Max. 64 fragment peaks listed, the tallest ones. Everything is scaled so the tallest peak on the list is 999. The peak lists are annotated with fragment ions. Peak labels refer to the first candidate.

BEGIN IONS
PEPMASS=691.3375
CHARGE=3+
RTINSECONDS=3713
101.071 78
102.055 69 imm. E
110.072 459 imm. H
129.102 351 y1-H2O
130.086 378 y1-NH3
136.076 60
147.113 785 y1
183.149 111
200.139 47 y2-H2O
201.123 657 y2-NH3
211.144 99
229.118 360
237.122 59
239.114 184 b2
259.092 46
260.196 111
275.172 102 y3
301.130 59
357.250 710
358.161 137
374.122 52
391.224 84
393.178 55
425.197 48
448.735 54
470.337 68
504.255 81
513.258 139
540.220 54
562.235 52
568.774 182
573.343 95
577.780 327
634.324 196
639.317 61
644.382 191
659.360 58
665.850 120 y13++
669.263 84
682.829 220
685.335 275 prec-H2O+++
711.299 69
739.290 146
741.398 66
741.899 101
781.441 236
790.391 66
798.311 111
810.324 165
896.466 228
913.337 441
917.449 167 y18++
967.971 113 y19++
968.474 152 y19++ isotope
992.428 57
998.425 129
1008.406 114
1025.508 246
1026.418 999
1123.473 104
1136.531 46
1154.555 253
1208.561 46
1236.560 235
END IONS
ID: HTSETADALCPRCAEVIGAK
Assignment confidence: 0.90
Elemental formula: C85H142N26O30S2
Calculated monoisotopic mass: 2070.9827 Da
Error: +3.9 ppm
Matched intensity: 33%
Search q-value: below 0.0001
Precursor neutral mass: 2070.991 Da
Apparently also in the isolation window: DLEEDHACIPIK/2 at m/z 691.84, with b2 229.118, y2 260.196, y3 357.250, b3 358.161, y4 470.337, y5 573.343, y6 644.382, b6 739.290, y7 781.441, b7 810.324, y8 896.466, b8 913.337, y9 1025.508, b9 1026.418, b10 1123.473, y10 1154.555, b11 1236.560

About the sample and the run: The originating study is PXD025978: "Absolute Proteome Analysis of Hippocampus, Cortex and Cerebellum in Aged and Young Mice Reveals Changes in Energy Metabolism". The material is from Mus musculus. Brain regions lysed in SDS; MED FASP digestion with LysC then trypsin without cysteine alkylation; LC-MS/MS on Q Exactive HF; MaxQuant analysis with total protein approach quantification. Sample details: strain: C57BL/10J; extract: SDS lysate, MED FASP LysC and trypsin digest. The protease used was trypsin. For these measurements the instrument was Q Exactive HF and fragmentation was done by HCD.